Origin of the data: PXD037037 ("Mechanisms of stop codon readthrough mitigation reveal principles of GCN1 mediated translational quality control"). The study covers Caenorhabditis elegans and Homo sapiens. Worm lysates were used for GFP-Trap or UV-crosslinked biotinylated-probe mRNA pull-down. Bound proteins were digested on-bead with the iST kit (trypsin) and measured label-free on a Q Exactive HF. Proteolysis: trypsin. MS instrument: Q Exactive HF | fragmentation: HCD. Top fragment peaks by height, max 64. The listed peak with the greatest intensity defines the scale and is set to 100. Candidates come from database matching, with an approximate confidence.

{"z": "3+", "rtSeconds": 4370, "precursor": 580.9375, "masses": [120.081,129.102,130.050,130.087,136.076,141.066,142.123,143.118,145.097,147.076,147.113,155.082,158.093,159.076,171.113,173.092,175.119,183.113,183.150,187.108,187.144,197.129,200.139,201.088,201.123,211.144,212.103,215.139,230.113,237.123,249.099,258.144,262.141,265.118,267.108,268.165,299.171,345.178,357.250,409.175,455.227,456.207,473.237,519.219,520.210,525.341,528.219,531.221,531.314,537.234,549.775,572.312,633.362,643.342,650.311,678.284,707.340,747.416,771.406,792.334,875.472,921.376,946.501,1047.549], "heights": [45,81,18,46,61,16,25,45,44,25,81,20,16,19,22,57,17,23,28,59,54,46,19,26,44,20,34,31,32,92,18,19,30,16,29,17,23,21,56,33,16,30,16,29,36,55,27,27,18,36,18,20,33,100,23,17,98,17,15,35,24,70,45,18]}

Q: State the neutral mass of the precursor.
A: 1739.791 Da, from (m/z − 1.00728) × 3.

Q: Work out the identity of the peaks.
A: 147.113 y1 +K | 262.141 y2 +D | 409.175 y3 +M[+15.9949] | 537.234 y4 +Q | 707.340 y6 +GI | 265.118 b2 +TY | 531.221 b4 +EH | 678.284 b5 +F | 792.334 b6 +N | 921.376 b7 +E | 129.102 y1-H2O | 130.087 y1-NH3 | 345.178 y3-CH4SO | 473.237 y4-CH4SO | 519.219 y4-H2O | 520.210 y4-NH3 | 643.342 y6-CH4SO | 237.123 a2 | 299.171 internal-GIQ | 528.219 internal-EHFN | 120.081 F immonium | 136.076 Y immonium

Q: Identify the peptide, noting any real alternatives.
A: TYEHFNEIGIQM[+15.9949]DK (firm)

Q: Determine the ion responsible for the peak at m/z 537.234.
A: Ion: y4. m/z: 537.234. Corresponds to the last 4 residues (QMDK), charge 1+.

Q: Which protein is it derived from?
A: NADPH--cytochrome P450 reductase (emb-8, Q09590, Caenorhabditis elegans), residues 170 to 183.

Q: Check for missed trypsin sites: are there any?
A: No, none.